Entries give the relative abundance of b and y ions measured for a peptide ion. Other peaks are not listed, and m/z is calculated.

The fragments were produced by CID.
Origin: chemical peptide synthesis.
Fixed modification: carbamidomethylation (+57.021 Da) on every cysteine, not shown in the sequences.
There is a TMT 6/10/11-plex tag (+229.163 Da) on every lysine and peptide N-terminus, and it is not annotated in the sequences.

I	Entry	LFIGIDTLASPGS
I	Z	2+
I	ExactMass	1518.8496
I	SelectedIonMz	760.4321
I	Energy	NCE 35
(260.124 35) y3,(343.254 1) b1,(347.156 19) y4,(418.193 4) y5,(490.323 2) b2,
(531.277 2) y6,(603.407 4) b3,(632.325 3) y7,(660.428 2) b4,(747.352 3) y8,
(773.512 6) b5,(888.539 3) b6,(917.457 2) y10,(989.587 5) b7,(1030.542 2) y11,
(1102.671 17) b8,(1173.708 43) b9,(1177.610 2) y12,(1260.740 100) b10

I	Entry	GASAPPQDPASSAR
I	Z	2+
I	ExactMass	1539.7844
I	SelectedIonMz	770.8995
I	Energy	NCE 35
(287.192 2) b1,(358.229 4) b2,(445.261 11) b3,(513.254 1) y10++,(516.298 23) b4,
(588.310 100) y6,(613.351 2) b5,(838.462 2) b7,(928.448 2) y9,(953.489 70) b8,
(1025.501 21) y10,(1096.538 2) y11,(1183.570 2) y12

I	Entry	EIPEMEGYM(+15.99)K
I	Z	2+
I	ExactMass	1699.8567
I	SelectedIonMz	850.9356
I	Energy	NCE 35
(359.213 55) b1,(376.276 11) y1,(472.297 82) b2,(523.311 3) y2,(569.350 1) b3,
(615.291 5) y8++,(671.833 6) y9++,(686.374 4) y3,(698.392 19) b4,(743.396 19) y4,
(829.433 14) b5,(872.439 7) y5,(958.475 27) b6,(1003.479 15) y6,(1015.497 6) b7,
(1132.522 3) y7,(1178.560 8) b8,(1229.574 100) y8,(1325.595 5) b9,(1342.658 14) y9

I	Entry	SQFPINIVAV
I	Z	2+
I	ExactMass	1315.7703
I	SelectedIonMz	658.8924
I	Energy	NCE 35
(288.192 3) y3,(515.319 100) y5,(592.329 14) b3,(725.456 7) y7,(802.466 3) b5,
(916.509 7) b6,(1029.593 17) b7,(1128.661 3) b8

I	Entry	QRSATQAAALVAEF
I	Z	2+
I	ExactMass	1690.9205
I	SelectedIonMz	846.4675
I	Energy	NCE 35
(486.775 8) b7++,(514.330 1) b2,(522.293 23) b8++,(557.812 54) b9++,(614.354 100) b10++,
(663.888 52) b11++,(672.399 2) b4,(699.407 54) b12++,(720.393 2) y7,(763.928 86) b13++,
(773.447 4) b5,(901.505 4) b6,(972.542 5) b7,(1043.579 7) b8,(1114.617 12) b9,
(1227.701 11) b10,(1326.769 5) b11,(1397.806 3) b12

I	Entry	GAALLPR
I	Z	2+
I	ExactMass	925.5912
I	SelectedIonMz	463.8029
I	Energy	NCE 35
(175.119 18) y1,(272.172 14) y2,(287.192 5) b1,(358.229 10) b2,(385.256 5) y3,
(429.266 22) b3,(498.340 6) y4,(542.350 71) b4,(569.377 10) y5,(640.414 7) y6,
(655.434 100) b5,(752.487 6) b6

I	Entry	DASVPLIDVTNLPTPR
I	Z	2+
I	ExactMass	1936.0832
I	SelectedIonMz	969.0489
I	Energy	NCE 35
(345.197 11) b1,(416.234 11) b2,(470.272 4) y4,(503.266 34) b3,(583.356 4) y5,
(602.335 42) b4,(697.399 2) y6,(699.387 2) b5,(798.447 5) y7,(812.472 6) b6,
(897.515 43) y8,(925.556 7) b7,(1012.542 11) y9,(1040.583 23) b8,(1125.626 5) y10,
(1139.651 2) b9,(1238.710 3) y11,(1240.699 1) b10,(1335.763 100) y12,(1354.742 3) b11,
(1434.832 7) y13,(1467.826 6) b12,(1521.864 7) y14,(1592.901 8) y15

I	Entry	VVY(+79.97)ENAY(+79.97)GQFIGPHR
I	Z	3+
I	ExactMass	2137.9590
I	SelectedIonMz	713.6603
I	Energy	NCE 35
(233.630 2) y4++,(312.178 2) y2,(329.239 4) b1,(363.706 4) y6++,(409.231 17) y3,
(427.735 2) y7++,(428.307 19) b2,(456.246 16) y8++,(466.252 100) y4,(577.761 18) y9++,
(579.336 36) y5,(613.279 15) y10++,(670.301 6) y11++,(671.337 18) b3,(726.405 30) y6,
(800.379 13) b4,(854.463 6) y7,(856.337 3) y13++,(905.871 3) y14++,(911.485 26) y8,
(914.422 23) b5,(982.931 16) b14++,(985.459 34) b6,(1154.514 7) y9,(1228.489 13) b7,
(1285.510 3) b8,(1413.569 5) b9,(1560.637 2) b10

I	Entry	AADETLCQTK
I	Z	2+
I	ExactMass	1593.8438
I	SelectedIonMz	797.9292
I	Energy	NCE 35
(301.207 15) b1,(372.244 13) b2,(376.276 18) y1,(477.323 18) y2,(487.271 100) b3,
(605.382 15) y3,(616.314 26) b4,(717.362 23) b5,(765.413 44) y4,(830.446 20) b6,
(878.497 22) y5,(979.544 33) y6,(990.476 13) b7,(1108.587 95) y7,(1118.535 17) b8,
(1219.583 11) b9,(1223.614 18) y8,(1294.651 24) y9

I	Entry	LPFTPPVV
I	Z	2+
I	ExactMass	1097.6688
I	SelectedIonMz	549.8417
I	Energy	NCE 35
(314.207 2) y3,(343.254 2) b1,(411.260 85) y4,(512.308 10) y5,(587.375 9) b3,
(688.423 100) b4,(756.429 2) y7,(981.597 2) b7